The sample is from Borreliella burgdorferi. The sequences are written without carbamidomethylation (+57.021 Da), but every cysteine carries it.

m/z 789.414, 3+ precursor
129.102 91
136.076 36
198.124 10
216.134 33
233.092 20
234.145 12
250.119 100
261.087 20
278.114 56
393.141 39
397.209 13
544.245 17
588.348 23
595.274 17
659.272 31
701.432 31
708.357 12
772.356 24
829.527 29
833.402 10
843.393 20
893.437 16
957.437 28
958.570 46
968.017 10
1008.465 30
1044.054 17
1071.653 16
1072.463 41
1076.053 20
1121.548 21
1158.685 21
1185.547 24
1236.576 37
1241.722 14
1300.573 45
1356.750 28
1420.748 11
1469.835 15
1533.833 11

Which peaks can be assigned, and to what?
b2-H2O 198.12
b2 216.13
y5 588.35
y6 701.43
y7 829.53
b8 833.40
y8 958.57
y17²⁺ 968.02
y19-CH4SO²⁺ 1044.05
y9 1071.65
y19²⁺ 1076.05
y10 1158.69
y11-CH4SO 1241.72
y12-CH4SO 1356.75
y12 1420.75
y13-CH4SO 1469.84
y13 1533.83

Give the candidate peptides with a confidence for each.
SKSESSNLLDM(+15.99)SIEKLNLSVR
Confidence: firm
Competing matches: none close

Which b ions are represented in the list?
b2 and b8.